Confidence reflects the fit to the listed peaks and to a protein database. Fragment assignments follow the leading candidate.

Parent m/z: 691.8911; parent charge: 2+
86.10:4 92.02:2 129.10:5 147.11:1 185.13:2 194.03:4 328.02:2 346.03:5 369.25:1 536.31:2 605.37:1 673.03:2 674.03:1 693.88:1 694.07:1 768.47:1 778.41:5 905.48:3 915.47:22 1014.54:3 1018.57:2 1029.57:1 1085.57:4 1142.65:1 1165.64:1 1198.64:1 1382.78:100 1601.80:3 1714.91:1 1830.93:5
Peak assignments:
| m/z | ion |
|---|---|
| 147.11 | y1 +K |
| 778.41 | y7 |
| 915.47 | y8 +H |
| 1014.54 | y9 +V |
| 1085.57 | y10 +A |
| 1198.64 | y11 +I |
| 185.13 | b2 +AL |
| 369.25 | b4 +IA |
| 605.37 | b6 +VH |
| 905.48 | b9 +GNE |
| 1018.57 | b10 +I |
| 1165.64 | b11 +F |
| 129.10 | y1-18 |
| 1382.78 | prec |
| 86.10 | immonium L/I |
Best candidate: ALIAVHGNEIFAK [confident, 99%]
Mods: none; Theoretical neutral mass: 1381.7718 Da; Bond coverage: 9 of 12; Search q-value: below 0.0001; Order not shown by the fragments: A1-L2, G7-E9

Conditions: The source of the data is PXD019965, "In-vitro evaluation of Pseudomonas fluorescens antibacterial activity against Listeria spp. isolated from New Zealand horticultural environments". The sample material stems from Pseudomonas fluorescens. Recorded for this sample: material: cells; medium: BHI broth; time: 24 h growth; extract: whole-cell lysate, tryptic digest. The protein sample was treated with trypsin for digestion. The mass spectrometer was TripleTOF 6600.